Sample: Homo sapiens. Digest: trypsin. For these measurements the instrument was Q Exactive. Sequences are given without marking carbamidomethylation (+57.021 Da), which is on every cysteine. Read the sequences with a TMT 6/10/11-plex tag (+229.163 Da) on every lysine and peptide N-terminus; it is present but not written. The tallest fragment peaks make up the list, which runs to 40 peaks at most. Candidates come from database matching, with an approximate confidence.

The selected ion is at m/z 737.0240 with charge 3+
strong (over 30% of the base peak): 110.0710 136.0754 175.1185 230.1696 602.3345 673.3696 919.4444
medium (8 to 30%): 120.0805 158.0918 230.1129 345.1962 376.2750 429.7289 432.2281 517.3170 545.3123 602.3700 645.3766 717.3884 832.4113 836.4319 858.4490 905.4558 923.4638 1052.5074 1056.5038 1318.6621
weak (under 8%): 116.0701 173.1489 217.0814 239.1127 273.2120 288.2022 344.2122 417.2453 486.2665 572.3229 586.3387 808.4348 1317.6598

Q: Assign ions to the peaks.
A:
ion	m/z
Imm-H	110.07
Imm-Y	136.08
y(1)-17	158.09
y(1)	175.12
int SE	217.08
int TQ	230.11
whole tag	230.17
int TH	239.11
b(1)	345.20
b(2)	432.23
y(4)-17	486.27
a(3)	517.32
b(3)	545.31
b(4)	602.33
a(5)	645.38
b(5)	673.37
y(6)	717.39
a(6)	808.43
y(7)	832.41
b(6)	836.43
b(7)-18	905.46
y(8)	919.44
b(7)	923.46
b(8)	1052.51
y(9)	1056.50

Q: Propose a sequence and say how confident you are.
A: DSLGAYSETHSDDVTQVR (prob. 99%)